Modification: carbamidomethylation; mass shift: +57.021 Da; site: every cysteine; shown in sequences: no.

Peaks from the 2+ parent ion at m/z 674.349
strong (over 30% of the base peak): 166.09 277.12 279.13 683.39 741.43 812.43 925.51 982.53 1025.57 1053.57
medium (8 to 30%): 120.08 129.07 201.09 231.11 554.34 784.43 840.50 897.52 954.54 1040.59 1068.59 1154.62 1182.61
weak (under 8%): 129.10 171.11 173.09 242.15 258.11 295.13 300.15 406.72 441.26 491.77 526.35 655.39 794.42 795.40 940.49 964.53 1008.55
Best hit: RIGNLEELGAEF (firm, 99%)
Mods: none; Theoretical neutral mass: 1346.6830 Da; Explained intensity: 78%; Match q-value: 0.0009; Species: Caenorhabditis elegans; Precursor neutral mass: 1346.683 Da; Cleavage: one end was not made by the enzyme; Residues the ladder does not order: R1-N4
Assigned peaks:
120.08 immonium F
129.07 internal GA
166.09 y1
171.11 internal IG
173.09 internal AE-CO
201.09 internal AE
242.15 internal LGA
258.11 internal GAE
277.12 y2-H2O
295.13 y2
300.15 internal ELG
406.72 b7++
441.26 b4
491.77 b9++
526.35 a5
554.34 b5
655.39 a6
683.39 b6
784.43 a7
794.42 b7-H2O
795.40 b7-NH3
812.43 b7
897.52 a8
925.51 b8
954.54 a9
964.53 b9-H2O
982.53 b9
1025.57 a10
1053.57 b10
1154.62 a11
1182.61 b11

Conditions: The sample is from Caenorhabditis elegans. Experimental condition: strain: syp-4::ha(ie29); gfp::cosa-1(meIs8); genotype: HA-tagged SYP-4, GFP-tagged COSA-1; material: meiotic nuclei from germline; time: young adult (48 hours after L1); medium: peptone-enriched nematode growth medium with E. coli OP50; treatment: bait: anti-HA antibody (SYP-4::HA); extract: anti-HA immunoprecipitation, in-gel digestion. The digesting enzyme was chymotrypsin.